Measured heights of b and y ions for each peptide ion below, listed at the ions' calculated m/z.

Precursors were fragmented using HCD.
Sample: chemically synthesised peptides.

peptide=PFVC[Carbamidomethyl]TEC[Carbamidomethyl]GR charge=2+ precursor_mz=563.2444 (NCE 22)
'175.119': 1 <y1>
'232.140': 3 <y2>
'245.128': 76 <b2>
'344.197': 33 <b3>
'391.650': 3 <y6^2>
'392.171': 8 <y3>
'441.184': 7 <y7^2>
'504.228': 9 <b4>
'514.718': 10 <y8^2>
'521.214': 10 <y4>
'605.275': 3 <b5>
'622.261': 25 <y5>
'734.318': 4 <b6>
'782.292': 74 <y6>
'881.360': 100 <y7>
'1028.429': 26 <y8>

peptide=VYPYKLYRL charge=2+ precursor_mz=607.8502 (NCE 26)
'132.102': 1 <y1>
'263.139': 9 <b2>
'288.203': 1 <y2>
'346.726': 1 <y5^2>
'360.192': 1 <b3>
'428.258': 2 <y6^2>
'451.266': 2 <y3>
'476.784': 100 <y7^2>
'542.303': 1 <b8^2>
'558.316': 14 <y8^2>
'564.350': 6 <y4>
'692.445': 8 <y5>
'855.509': 6 <y6>
'952.561': 41 <y7>
'1115.625': 1 <y8>

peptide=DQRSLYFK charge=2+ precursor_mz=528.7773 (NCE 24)
'147.113': 12 <y1>
'244.093': 1 <b2>
'294.181': 11 <y2>
'382.190': 1 <b6^2>
'400.194': 1 <b3>
'407.235': 1 <y6^2>
'455.725': 1 <b7^2>
'457.245': 2 <y3>
'471.264': 100 <y7^2>
'600.310': 4 <b5>
'657.361': 1 <y5>
'763.373': 17 <b6>
'813.462': 1 <y6>
'910.442': 17 <b7>